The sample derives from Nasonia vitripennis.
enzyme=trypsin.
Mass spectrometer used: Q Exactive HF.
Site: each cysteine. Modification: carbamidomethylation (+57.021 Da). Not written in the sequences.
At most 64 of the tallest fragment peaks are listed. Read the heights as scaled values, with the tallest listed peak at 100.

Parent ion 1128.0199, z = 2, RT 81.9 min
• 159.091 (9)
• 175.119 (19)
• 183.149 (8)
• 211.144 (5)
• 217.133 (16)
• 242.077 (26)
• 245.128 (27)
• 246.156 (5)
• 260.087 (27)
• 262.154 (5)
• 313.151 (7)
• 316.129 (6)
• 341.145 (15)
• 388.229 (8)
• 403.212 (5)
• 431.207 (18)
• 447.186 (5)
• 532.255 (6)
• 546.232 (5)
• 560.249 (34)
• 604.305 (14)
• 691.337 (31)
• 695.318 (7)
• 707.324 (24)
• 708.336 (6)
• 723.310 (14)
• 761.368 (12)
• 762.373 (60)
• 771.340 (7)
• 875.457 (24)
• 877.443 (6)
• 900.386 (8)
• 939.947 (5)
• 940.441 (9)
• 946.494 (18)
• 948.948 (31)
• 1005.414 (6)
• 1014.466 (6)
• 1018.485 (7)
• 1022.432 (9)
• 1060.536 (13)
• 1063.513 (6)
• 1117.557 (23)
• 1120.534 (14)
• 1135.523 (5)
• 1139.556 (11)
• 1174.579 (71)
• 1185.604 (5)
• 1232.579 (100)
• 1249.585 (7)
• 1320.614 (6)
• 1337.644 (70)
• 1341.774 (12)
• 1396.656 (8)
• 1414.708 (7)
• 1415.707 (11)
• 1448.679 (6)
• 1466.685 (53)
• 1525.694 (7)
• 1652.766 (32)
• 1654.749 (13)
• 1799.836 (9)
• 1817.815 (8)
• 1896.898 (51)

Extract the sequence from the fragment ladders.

Precursor at m/z 1128.0199 and 2+, hence neutral mass 2254.025 Da.

Here is the y series, read from the C-terminus and starting from water plus a proton (19.018):
y1 175.119: +156.101 = R
y3 388.229: +213.110 = a gap that fits G + R, or N + V (order open)
y5 604.305: +216.076 = a gap that fits D + T, or E + S (order open)
y6 691.337: +87.032 = S
y7 762.373: +71.036 = A
y8 875.457: +113.084 = L/I
y9 946.494: +71.037 = A
y10 1060.536: +114.042 = N
y11 1117.557: +57.021 = G
y12 1174.579: +57.022 = G
y13 1337.644: +163.065 = Y
y14 1466.685: +129.041 = E
y15 1652.766: +186.081 = W
y16 1799.836: +147.070 = F
y17 1896.898: +97.062 = P
From: last y ion; to: whole peptide (MH+); difference: 358.13 = an open gap

Together the steps give (358.13 Da)PFWEYGGNALAS(216.076 Da)(213.110 Da)R, with each open stretch written as its mass. Any L could be I.

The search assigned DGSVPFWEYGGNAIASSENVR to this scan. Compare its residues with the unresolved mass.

358.13: DGSV, 358.149 by calculation
216.076: SE, 216.075 by calculation
213.110: NV, 213.111 by calculation
Its calculated mass is 2254.029 Da, and the precursor gives 2254.025.

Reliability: 99%
Fragment annotation:
175.119	y1
388.229	y3
604.305	y5
691.337	y6
762.373	y7
875.457	y8
946.494	y9
1060.536	y10
1117.557	y11
1174.579	y12
1337.644	y13
1466.685	y14
1652.766	y15
1799.836	y16
1896.898	y17
948.948	y17++
260.087	b3
1320.614	y13-NH3
1448.679	y14-H2O
939.947	y17-H2O++
940.441	y17-NH3++
242.077	b3-H2O
341.145	b4-H2O
771.340	b7-H2O
900.386	b8-H2O
217.133	int PF-CO
245.128	int PF
316.129	int WE
431.207	int PFW
560.249	int PFWE
723.310	int PFWEY
159.091	immonium W